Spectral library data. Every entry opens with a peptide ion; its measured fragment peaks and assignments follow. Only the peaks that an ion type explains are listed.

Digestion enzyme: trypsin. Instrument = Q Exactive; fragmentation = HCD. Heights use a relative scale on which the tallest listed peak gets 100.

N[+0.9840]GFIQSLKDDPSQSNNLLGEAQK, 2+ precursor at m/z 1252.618
320.1236 66 = b(3)
346.2079 41 = y(3)
405.2136 22 = a(4)
433.2085 30 = b(4)
532.2716 90 = y(5)
630.2883 18 = b(6)-H2O
645.3572 56 = y(6)
648.2981 24 = b(6)
743.3719 22 = b(7)-H2O
761.3848 27 = b(7)
972.4880 24 = y(18)++
1004.5035 37 = b(9)
1028.0101 22 = y(19)-NH3++
1073.5569 26 = y(10)
1119.5338 80 = b(10)
1195.0953 18 = y(22)++
1243.6195 37 = prec-H2O++
1244.1082 100 = prec-NH3++
1385.7013 88 = y(13)
1615.7573 21 = y(15)
1743.8583 58 = y(16)
1856.9537 18 = y(17)
1943.9828 24 = y(18)
Confidence in the match: probable, 95%